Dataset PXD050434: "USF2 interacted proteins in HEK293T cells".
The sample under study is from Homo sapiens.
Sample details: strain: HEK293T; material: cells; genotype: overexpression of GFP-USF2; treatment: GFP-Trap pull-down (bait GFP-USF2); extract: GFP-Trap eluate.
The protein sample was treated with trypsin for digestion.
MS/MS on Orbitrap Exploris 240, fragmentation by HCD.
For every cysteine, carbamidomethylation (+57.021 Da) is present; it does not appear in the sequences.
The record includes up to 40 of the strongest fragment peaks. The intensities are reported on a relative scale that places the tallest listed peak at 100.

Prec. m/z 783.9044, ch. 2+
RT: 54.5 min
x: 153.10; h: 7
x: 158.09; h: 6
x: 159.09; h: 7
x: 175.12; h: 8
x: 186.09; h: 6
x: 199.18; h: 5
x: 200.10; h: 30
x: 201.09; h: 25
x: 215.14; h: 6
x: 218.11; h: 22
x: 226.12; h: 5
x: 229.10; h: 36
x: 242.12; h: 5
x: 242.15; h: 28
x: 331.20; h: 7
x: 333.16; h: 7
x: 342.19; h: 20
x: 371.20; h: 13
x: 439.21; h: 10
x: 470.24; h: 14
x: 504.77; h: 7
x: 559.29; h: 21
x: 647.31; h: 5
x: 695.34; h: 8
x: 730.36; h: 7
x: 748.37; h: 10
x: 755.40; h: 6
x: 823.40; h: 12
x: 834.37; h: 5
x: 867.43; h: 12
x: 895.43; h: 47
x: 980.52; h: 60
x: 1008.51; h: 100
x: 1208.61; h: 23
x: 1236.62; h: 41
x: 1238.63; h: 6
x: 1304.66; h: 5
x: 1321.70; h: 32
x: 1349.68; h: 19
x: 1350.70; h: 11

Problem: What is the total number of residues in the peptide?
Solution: 13 residues in total.

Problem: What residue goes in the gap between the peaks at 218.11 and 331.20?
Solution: The interval measures 113.09 and matches leucine or isoleucine (L/I), residue mass 113.08.

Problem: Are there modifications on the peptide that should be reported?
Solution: The answer is no.

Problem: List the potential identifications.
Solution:
- RVDFETFLPMLQA - 99%

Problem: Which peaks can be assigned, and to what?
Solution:
200.10: y2-H2O
201.09: y2-NH3
218.11: y2
229.10: internal PM
242.15: internal LQ
331.20: y3
342.19: internal LPM
371.20: b3
439.21: b7-H2O++
470.24: internal PMLQ
504.77: b8++
559.29: y5
647.31: b5
730.36: b6-H2O
748.37: b6
867.43: a7
895.43: b7
980.52: a8
1008.51: b8
1208.61: a10
1236.62: b10
1321.70: a11
1349.68: b11